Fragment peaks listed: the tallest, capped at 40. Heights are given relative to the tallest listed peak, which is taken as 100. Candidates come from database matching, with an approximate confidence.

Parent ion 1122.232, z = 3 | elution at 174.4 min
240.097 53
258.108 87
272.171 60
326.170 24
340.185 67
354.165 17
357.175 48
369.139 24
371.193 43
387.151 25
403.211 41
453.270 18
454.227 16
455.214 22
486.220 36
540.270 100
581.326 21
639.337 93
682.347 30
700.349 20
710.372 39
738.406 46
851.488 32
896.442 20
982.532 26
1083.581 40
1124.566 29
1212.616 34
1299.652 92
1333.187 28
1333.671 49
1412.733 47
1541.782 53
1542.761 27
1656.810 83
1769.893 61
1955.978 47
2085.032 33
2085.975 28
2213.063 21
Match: VEQELTPELLQEWLDELSETMLVVHMPR (prob. 99%)
Theoretical neutral mass: 3363.6731 Da
Bond coverage: 20 of 27
Peak annotations: 240.10 = internal EQ-H2O, 258.11 = internal EQ, 272.17 = y2, 340.19 = internal PEL, 357.18 = b3, 369.14 = internal EQE-H2O, 371.19 = internal QEL, 387.15 = internal EQE, 403.21 = y3, 453.27 = internal PELL, 486.22 = b4, 540.27 = y4, 581.33 = internal PELLQ, 639.34 = y5, 682.35 = b6-H2O, 700.35 = b6, 710.37 = internal PELLQE, 738.41 = y6, 851.49 = y7, 982.53 = y8, 1083.58 = y9, 1212.62 = y10, 1299.65 = y11, 1333.19 = y22^2, 1412.73 = y12, 1541.78 = y13, 1656.81 = y14, 1769.89 = y15, 1955.98 = y16, 2085.03 = y17, 2213.06 = y18

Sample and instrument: Digestion enzyme: trypsin. These spectra were measured on Q Exactive Plus.